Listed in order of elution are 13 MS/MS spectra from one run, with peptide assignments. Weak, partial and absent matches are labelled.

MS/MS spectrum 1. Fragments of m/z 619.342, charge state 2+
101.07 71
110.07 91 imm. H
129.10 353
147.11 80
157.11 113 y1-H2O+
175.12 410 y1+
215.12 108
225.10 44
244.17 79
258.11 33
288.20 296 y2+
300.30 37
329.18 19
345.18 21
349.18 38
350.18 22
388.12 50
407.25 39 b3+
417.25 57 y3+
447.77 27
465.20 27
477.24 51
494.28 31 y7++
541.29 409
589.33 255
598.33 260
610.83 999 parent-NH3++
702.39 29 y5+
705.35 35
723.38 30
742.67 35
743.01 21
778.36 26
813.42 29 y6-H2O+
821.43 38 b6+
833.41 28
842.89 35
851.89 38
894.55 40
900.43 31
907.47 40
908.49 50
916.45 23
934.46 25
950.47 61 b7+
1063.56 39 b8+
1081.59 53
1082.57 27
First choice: IHREREELR (confidence 85%) / other (confidence 15%)
Share of listed intensity explained: 47%; Cleavages seen: 6 of 8; Neutral mass: 1236.669 Da

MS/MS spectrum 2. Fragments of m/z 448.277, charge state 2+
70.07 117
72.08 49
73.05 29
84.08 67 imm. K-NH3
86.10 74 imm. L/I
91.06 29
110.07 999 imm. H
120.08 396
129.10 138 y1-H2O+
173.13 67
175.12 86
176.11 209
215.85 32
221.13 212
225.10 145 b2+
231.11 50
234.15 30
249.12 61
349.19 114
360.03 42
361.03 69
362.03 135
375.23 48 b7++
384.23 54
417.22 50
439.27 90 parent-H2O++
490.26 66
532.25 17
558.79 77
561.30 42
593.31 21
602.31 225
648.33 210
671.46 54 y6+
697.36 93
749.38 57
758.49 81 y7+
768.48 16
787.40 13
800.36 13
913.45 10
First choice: HSAAILRK (confidence 40%) / other (confidence 60%)
Neutral mass: 894.539 Da

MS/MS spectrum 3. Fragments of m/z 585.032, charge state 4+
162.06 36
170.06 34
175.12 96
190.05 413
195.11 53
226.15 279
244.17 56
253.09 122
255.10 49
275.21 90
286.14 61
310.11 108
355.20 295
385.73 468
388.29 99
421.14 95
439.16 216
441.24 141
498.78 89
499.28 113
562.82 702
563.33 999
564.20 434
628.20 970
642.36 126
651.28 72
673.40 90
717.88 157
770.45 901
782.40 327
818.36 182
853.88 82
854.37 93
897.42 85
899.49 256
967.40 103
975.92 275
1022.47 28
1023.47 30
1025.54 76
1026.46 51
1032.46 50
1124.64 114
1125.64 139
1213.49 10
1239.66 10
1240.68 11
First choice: not identified
Neutral mass: 2336.099 Da

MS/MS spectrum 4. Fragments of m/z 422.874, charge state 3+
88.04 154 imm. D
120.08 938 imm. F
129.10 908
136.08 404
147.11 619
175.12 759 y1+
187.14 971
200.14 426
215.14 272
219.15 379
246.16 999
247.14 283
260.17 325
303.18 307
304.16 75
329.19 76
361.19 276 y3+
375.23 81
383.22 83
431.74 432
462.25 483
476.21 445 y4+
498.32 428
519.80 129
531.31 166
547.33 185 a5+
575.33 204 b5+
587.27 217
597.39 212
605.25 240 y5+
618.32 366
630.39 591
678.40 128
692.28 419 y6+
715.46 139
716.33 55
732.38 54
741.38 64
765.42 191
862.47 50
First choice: ATVRFSEDADR (confidence 90%)
Share of listed intensity explained: 27%; Cleavages seen: 5 of 10; Neutral mass: 1265.600 Da

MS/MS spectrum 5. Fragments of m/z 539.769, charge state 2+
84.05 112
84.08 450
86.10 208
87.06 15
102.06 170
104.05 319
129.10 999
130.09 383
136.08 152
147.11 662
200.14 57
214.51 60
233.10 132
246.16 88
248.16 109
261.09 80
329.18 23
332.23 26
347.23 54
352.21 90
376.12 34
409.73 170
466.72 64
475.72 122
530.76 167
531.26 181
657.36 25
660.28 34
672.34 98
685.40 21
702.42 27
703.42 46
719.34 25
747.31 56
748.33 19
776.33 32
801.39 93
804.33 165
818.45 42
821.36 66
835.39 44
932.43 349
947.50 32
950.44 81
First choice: not identified
Neutral mass: 1077.523 Da

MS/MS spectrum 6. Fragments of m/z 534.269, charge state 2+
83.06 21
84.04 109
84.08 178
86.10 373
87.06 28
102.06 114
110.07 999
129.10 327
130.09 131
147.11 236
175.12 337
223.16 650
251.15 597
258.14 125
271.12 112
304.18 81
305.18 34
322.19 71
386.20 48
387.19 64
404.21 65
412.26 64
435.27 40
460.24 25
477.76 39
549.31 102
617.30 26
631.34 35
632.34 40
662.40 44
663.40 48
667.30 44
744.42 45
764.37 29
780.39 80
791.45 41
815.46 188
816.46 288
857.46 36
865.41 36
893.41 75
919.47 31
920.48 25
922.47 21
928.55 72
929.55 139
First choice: unassigned
Neutral mass: 1066.523 Da
A peptide near this m/z would explain some peaks: HLALNLQEK (2+, m/z 533.31): y1+ 147.11, b2+ 251.15, b3+ 322.19, y3+ 404.21, b5+ 549.31, y5+ 631.34, b6+ 662.40, y6+ 744.42, y7+ 815.46, y8+ 928.55

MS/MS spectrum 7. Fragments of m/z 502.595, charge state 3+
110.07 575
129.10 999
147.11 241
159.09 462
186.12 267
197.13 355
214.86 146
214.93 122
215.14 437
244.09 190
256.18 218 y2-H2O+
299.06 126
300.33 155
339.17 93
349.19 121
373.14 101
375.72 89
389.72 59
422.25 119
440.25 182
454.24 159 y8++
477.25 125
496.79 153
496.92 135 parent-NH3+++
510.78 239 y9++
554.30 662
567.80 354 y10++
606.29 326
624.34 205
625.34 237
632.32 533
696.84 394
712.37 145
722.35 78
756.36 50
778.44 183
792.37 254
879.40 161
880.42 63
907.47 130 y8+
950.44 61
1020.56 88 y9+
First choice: KDQNLSKESAMVR (confidence 35%) / other (confidence 65%)
Neutral mass: 1504.763 Da

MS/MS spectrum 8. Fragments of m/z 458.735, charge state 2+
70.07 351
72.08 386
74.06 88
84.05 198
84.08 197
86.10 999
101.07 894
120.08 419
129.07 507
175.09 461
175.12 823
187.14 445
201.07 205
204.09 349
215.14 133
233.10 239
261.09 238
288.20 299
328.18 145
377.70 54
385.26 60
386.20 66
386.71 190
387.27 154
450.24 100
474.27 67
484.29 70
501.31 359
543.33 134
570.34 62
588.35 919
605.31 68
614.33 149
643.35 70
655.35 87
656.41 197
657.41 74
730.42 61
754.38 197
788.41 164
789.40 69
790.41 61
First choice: no confident match
Neutral mass: 915.455 Da

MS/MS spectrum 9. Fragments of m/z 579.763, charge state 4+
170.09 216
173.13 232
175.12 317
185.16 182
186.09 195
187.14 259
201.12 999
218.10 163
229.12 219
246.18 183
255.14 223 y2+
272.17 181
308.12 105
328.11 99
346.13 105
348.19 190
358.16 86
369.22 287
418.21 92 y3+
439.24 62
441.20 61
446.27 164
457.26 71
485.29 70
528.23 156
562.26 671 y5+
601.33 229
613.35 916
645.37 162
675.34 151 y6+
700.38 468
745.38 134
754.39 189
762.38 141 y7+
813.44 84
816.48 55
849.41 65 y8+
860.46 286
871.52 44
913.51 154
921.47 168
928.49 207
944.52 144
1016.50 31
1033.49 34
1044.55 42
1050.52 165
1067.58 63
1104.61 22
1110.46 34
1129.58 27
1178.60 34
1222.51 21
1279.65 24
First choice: NM[Oxidation]DQCSEIVKCSISSLGSYVH (confidence 90%)
Share of listed intensity explained: 14%; Cleavages seen: 6 of 20; Neutral mass: 2315.023 Da

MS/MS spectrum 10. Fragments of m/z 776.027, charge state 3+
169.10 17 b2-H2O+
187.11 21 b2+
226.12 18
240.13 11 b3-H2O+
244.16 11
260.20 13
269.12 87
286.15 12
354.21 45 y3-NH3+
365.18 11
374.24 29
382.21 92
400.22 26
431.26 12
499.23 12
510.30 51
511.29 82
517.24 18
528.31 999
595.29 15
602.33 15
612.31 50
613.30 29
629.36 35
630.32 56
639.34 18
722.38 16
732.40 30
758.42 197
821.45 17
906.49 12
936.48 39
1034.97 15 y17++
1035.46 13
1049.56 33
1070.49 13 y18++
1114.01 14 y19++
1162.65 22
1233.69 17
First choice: VSAFNSWFENAEEDLTDPVR (confidence 60%) / other (confidence 40%)
Neutral mass: 2325.059 Da

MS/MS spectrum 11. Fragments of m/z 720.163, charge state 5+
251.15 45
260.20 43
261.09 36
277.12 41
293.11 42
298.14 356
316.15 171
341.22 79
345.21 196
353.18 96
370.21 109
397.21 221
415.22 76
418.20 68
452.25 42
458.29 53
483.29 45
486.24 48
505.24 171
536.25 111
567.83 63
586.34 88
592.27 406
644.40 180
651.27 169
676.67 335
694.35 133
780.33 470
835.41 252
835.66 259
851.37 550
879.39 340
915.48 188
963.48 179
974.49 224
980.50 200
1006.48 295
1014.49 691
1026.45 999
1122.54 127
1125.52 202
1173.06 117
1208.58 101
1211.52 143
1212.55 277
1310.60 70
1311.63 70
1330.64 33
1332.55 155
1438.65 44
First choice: no peptide assigned
Neutral mass: 3595.779 Da
A peptide near this m/z would explain some peaks: DLSVFEVDGNMSK (2+, m/z 720.84): b3+ 316.15, b4+ 415.22, y5+ 536.25, y6+ 651.27, y8+ 879.39, y9+ 1026.45, y10+ 1125.52, y11+ 1212.55

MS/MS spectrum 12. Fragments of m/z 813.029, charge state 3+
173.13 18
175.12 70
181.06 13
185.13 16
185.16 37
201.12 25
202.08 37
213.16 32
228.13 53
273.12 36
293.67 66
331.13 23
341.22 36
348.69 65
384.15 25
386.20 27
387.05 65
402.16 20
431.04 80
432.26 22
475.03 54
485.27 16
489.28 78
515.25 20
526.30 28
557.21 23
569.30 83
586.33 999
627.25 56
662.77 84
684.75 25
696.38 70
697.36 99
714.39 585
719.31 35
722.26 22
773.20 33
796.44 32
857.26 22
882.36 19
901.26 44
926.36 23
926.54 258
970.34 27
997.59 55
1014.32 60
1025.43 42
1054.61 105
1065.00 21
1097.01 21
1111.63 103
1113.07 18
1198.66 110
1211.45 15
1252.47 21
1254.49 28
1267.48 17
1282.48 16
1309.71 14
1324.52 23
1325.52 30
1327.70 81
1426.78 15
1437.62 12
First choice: unidentified
Neutral mass: 2436.065 Da

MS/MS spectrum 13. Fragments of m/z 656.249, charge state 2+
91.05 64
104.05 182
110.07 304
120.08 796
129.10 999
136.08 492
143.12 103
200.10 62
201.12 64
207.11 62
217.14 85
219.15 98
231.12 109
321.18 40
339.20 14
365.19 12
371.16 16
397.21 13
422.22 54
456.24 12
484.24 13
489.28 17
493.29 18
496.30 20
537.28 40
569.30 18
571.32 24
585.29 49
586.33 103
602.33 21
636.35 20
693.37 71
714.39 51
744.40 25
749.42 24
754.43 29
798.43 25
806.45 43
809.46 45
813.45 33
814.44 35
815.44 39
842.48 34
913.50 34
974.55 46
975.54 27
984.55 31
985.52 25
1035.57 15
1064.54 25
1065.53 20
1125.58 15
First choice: not identified
Neutral mass: 1310.483 Da

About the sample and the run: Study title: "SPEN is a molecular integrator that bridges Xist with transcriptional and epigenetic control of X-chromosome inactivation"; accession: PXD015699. The sample was taken from Mus musculus. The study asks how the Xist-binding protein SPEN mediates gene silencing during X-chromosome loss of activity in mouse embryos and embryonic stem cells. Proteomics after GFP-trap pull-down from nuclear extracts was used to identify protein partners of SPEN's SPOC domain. Conditions of this sample: material: nuclear extract; extract: GFP-trap immunoprecipitate. Proteins were digested with trypsin. Mass spectrometer Q Exactive HF-X, fragmentation HCD.